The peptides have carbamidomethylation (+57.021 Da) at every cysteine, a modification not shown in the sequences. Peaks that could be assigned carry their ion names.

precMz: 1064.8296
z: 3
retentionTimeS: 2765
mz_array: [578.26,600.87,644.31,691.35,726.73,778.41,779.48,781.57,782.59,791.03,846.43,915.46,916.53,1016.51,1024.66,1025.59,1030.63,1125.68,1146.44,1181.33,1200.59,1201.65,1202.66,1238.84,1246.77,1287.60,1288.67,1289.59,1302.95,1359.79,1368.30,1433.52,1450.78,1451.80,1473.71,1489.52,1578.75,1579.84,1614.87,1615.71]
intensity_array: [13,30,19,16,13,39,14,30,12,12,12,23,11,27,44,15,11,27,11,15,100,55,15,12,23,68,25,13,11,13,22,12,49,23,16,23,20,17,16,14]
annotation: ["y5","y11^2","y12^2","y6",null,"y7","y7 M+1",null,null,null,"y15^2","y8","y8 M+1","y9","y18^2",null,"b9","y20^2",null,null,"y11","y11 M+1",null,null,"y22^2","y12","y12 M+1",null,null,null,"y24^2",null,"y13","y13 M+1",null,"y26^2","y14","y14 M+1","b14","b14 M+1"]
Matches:
- SKLENENQSDNNQIQYSPSTHSLTTNSR: 0.99
Modified residues: none
Elemental formula: C129H206N42O53
Calculated monoisotopic mass: 3191.4715 Da
Intensity explained: 79%
Backbone bonds with an ion: 16 of 27
Protein: PB1 domain-containing protein (mhp683, Q5ZZM4)
Residues: 1021-1048

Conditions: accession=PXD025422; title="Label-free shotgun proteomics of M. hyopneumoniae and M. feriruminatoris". Organisms in this study: Mesomycoplasma hyopneumoniae 232 and Mycoplasma feriruminatoris. Proteins were digested with trypsin. The spectra come from LTQ Orbitrap Velos, and fragmentation was by CID. Fragment m/z values are accurate only to about 0.5.